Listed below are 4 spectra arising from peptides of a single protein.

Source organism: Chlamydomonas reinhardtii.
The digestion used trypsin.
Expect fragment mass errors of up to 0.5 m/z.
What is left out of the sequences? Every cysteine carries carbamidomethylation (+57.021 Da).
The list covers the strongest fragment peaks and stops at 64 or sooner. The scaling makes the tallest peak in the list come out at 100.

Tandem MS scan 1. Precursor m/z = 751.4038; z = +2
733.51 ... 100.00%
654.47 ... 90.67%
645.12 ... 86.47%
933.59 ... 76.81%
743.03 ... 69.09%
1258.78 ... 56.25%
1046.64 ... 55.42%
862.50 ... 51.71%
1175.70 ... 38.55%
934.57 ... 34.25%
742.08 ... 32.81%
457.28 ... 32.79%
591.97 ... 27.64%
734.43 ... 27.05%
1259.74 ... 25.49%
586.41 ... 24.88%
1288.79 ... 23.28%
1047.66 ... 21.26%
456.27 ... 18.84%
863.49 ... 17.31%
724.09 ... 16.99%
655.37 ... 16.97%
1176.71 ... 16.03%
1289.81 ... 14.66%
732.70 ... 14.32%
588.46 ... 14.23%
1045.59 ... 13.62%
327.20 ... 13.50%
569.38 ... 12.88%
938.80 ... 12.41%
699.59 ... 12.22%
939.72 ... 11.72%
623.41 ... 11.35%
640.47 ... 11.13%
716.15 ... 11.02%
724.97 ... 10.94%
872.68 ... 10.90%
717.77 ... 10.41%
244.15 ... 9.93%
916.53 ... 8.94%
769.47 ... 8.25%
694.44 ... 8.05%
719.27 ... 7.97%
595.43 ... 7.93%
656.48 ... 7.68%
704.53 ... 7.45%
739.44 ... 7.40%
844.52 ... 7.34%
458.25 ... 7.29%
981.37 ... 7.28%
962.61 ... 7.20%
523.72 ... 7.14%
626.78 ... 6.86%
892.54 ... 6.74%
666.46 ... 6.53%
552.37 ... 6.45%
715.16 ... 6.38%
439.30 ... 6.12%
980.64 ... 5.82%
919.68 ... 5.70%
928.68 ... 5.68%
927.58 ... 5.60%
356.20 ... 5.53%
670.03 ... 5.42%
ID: NVLELAEFEGRPK - very strong
Identified fragments:
m/z 733.51: y_6
m/z 645.12: y_11++
m/z 933.59: y_8
m/z 1258.78: b_11
m/z 1046.64: y_9
m/z 862.50: y_7
m/z 1175.70: y_10
m/z 934.57: y_8 13C
m/z 742.08: p-H2O++
m/z 457.28: y_4
m/z 734.43: y_6 13C
m/z 1259.74: b_11 13C
m/z 586.41: y_5
m/z 1288.79: y_11
m/z 1047.66: y_9 13C
m/z 456.27: b_4
m/z 863.49: y_7 13C
m/z 1176.71: y_10 13C
m/z 1289.81: y_11 13C
m/z 588.46: y_10++
m/z 1045.59: b_9
m/z 327.20: b_3
m/z 569.38: b_5
m/z 623.41: b_6-NH3
m/z 640.47: b_6
m/z 244.15: y_2
m/z 916.53: b_8
m/z 769.47: b_7
m/z 694.44: y_12++
m/z 844.52: y_7-H2O
m/z 458.25: y_4 13C
m/z 552.37: b_5-NH3
m/z 439.30: b_4-NH3

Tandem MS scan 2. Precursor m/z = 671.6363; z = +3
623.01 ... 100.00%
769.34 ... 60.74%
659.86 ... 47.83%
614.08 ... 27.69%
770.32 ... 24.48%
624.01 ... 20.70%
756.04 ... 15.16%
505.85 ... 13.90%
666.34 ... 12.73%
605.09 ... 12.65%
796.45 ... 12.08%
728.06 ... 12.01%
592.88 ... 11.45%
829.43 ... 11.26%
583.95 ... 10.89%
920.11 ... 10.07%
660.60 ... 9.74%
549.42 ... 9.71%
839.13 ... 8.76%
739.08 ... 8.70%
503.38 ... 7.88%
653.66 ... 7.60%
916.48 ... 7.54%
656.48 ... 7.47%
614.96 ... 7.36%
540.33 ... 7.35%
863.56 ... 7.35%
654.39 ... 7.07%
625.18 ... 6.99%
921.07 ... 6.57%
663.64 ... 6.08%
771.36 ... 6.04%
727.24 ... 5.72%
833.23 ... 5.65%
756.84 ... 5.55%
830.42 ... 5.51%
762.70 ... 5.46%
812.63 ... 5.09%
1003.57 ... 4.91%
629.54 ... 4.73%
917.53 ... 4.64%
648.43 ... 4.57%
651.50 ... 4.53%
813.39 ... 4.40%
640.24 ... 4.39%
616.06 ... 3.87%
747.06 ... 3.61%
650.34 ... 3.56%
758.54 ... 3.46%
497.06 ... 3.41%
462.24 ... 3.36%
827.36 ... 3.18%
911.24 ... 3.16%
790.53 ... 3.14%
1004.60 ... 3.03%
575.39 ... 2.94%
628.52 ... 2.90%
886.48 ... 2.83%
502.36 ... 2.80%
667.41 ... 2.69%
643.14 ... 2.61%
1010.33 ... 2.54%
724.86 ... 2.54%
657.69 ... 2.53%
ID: SHAADSAEPGSSSYYNTLR - very strong
Identified fragments:
m/z 623.01: y_11++
m/z 769.34: b_8
m/z 770.32: b_8 13C
m/z 756.04: b_15++
m/z 505.85: b_11++
m/z 666.34: y_5
m/z 592.88: b_13++
m/z 829.43: y_6
m/z 583.95: b_13-H2O++
m/z 920.11: b_18++
m/z 549.42: b_12++
m/z 503.38: y_4
m/z 916.48: y_7
m/z 830.42: y_6 13C
m/z 1003.57: y_8
m/z 917.53: y_7 13C
m/z 640.24: b_7
m/z 462.24: b_10++
m/z 1004.60: y_8 13C
m/z 667.41: y_5 13C

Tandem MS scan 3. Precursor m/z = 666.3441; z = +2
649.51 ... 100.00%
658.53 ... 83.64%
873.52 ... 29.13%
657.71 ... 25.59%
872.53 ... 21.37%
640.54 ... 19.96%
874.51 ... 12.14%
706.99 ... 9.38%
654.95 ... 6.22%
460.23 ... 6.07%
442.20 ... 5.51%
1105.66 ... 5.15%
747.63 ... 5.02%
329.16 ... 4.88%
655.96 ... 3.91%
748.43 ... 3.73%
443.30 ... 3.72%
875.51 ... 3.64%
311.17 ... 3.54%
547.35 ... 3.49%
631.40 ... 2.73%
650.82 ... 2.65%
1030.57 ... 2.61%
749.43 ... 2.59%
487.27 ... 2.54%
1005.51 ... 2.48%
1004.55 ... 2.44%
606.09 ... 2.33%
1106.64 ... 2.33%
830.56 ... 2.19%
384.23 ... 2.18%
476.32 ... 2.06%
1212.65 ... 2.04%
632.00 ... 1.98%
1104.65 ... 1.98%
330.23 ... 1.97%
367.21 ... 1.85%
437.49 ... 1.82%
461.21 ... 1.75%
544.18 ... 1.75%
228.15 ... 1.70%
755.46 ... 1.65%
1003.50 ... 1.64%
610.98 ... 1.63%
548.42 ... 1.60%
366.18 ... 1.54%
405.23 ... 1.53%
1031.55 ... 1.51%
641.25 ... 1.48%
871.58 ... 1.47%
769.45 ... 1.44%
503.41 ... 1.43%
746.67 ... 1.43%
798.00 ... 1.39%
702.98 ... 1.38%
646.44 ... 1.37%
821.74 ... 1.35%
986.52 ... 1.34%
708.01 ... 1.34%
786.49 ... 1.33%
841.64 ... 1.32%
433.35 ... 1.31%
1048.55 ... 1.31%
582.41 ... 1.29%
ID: LNTMPEVAAMVR - very strong
Identified fragments:
m/z 872.53: y_8
m/z 460.23: b_4
m/z 442.20: b_4-H2O
m/z 329.16: b_3
m/z 311.17: b_3-H2O
m/z 547.35: y_5
m/z 1030.57: a_10
m/z 476.32: y_4
m/z 461.21: b_4 13C
m/z 548.42: y_5 13C

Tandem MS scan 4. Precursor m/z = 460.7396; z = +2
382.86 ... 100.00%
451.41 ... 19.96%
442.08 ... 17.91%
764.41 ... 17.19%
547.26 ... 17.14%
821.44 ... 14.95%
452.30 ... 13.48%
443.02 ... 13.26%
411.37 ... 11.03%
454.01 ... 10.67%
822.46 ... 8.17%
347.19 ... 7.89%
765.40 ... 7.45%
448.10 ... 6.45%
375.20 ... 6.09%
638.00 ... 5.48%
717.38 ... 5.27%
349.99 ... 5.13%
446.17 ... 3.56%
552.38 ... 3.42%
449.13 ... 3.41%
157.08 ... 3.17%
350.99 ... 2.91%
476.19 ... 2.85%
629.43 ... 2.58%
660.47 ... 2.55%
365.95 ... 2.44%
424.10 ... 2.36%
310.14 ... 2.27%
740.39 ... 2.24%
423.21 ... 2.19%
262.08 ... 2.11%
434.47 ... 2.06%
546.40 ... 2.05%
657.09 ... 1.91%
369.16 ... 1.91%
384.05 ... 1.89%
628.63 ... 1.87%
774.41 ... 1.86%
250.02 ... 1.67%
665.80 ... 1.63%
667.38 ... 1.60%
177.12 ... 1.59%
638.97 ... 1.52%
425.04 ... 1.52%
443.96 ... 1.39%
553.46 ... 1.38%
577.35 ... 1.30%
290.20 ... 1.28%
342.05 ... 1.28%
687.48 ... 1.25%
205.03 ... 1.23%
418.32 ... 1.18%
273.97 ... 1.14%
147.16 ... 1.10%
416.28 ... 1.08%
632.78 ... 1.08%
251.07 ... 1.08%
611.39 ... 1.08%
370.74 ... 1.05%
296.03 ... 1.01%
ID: VGPDELYK - very strong
Identified fragments:
m/z 382.86: y_6++
m/z 451.41: p-H2O++
m/z 764.41: y_6
m/z 821.44: y_7
m/z 411.37: y_7++
m/z 822.46: y_7 13C
m/z 765.40: y_6 13C
m/z 552.38: y_4
m/z 157.08: b_2
m/z 310.14: y_2
m/z 423.21: y_3
m/z 553.46: y_4 13C

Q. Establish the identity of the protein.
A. Uncharacterized protein (CHLRE_12g515700v5, A0A2K3D3S9).

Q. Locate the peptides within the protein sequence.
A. NVLELAEFEGRPK (272-284), VGPDELYK (360-367), SHAADSAEPGSSSYYNTLR (487-505), LNTMPEVAAMVR (508-519).

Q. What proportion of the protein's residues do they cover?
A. They cover 52 of 585 residues (9%).